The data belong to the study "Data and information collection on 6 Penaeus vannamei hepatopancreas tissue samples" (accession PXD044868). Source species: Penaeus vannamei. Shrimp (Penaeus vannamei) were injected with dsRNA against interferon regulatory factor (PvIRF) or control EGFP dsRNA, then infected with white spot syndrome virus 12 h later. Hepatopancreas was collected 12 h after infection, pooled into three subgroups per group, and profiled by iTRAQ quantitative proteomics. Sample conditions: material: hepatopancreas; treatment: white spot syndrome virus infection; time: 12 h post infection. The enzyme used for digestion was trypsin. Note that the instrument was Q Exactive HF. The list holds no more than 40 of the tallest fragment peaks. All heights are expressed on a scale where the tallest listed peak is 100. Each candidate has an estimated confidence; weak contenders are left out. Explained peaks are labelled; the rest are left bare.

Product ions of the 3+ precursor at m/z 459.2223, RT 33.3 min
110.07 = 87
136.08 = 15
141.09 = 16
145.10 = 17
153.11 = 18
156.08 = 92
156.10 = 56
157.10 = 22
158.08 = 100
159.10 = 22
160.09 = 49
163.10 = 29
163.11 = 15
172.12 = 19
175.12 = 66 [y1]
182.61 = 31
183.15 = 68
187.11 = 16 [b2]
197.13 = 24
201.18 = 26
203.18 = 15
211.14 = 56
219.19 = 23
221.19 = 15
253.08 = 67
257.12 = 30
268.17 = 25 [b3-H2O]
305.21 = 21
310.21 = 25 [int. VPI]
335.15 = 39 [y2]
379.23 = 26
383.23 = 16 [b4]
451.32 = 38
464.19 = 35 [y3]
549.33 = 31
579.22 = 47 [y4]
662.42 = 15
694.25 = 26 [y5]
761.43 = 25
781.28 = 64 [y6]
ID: VSVPIVSDDEC(+57.02)R
Reliability: 0.99
Mods: carbamidomethylation on C11
Chemical formula: C56H94N16O22S
Theoretical neutral mass: 1374.6449 Da
Mass error: +0.1 ppm
Matched intensity: 25%
Bond coverage: 8 of 11
Precursor neutral mass: 1374.645 Da